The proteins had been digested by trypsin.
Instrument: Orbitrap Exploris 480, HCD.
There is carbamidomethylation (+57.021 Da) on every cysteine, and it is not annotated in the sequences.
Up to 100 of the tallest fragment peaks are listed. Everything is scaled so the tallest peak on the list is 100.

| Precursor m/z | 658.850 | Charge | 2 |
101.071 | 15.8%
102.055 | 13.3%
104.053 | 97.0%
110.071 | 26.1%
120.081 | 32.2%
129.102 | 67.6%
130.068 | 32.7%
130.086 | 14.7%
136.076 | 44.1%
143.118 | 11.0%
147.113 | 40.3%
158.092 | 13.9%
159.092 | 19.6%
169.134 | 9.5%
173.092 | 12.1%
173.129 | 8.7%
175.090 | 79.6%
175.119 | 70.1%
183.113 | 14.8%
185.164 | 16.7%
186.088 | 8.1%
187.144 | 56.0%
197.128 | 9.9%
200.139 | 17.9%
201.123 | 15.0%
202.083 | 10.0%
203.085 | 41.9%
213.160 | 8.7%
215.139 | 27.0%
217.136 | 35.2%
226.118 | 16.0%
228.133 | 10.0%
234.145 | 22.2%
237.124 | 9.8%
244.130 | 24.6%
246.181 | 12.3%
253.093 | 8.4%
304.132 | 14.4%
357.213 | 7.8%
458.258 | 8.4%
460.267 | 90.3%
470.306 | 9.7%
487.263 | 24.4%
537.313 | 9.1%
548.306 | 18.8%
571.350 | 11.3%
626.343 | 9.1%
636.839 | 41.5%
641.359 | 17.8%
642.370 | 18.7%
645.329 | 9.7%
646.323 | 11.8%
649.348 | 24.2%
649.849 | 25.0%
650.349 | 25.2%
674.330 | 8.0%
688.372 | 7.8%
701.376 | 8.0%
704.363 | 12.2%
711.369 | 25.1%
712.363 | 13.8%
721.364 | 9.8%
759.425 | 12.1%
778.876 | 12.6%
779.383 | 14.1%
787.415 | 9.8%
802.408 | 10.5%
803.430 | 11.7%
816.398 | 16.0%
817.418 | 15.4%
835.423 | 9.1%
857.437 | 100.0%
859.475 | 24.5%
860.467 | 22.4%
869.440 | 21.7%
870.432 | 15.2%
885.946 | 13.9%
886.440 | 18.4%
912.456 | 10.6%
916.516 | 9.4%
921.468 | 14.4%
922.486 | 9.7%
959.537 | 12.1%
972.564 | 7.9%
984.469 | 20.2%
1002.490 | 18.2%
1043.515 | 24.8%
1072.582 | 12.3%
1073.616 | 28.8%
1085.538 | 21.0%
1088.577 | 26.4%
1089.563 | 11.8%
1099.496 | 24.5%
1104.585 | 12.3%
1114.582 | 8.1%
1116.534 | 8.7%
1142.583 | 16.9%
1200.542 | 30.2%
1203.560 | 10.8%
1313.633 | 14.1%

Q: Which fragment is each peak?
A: 175.12 -> y1, 460.27 -> y3, 688.37 -> y5, 817.42 -> y6, 487.26 -> y7^2+, 215.14 -> b2, 857.44 -> b7, 1043.52 -> b8, 1142.58 -> b9, 158.09 -> y1-17, 1085.54 -> y8-17, 197.13 -> b2-18, 187.14 -> a2, 1114.58 -> a9, 649.85 -> parent-18^2+, 102.06 -> imm(E), 159.09 -> imm(W), 650.35 -> parent-18^2+ isotope

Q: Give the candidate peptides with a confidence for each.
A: TLERELDWVR
Estimated probability: 99%
Other possibilities: nothing close
Further peaks fit a co-eluting peptide: MATIDKLTNDGTYSNLSK, charge 3, m/z 657.99; its peaks: 147.11 -> y1, 203.09 -> b2, 234.15 -> y2, 304.13 -> b3, 548.31 -> y5, 711.37 -> y6, 869.44 -> y8